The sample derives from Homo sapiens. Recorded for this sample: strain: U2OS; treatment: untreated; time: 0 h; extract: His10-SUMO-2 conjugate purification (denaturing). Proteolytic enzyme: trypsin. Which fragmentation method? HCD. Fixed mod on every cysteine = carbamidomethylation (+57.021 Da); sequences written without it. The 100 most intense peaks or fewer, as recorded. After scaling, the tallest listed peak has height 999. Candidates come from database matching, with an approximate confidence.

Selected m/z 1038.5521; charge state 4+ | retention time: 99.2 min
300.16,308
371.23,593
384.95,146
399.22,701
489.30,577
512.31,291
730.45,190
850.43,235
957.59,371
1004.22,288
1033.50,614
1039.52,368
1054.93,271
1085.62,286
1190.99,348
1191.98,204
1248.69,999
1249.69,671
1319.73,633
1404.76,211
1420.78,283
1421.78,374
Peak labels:
  489.30 y4
  1085.62 y9
  1248.69 y10
  1319.73 y11
  1420.78 y12
  300.16 b3
  399.22 b4
  512.31 b5
  371.23 y3-NH3
  1249.69 y10 13C
  1421.78 y12 13C
Shortlist:
1) AVEVIQLNGPGVHTFTFPQTEFFAVTAYQNIQITQLK with an M+1 precursor - probable, 85%
PTMs: none; Backbone bonds with an ion: 8 of 36; Protein match: MAX gene-associated protein (MGA, Q8IWI9); Organism: Homo sapiens; Observed mass: 4150.179 Da (M+1 peak); Residues the ladder does not order: A1-E3, Q6-V25, Q29-I33, T34-K37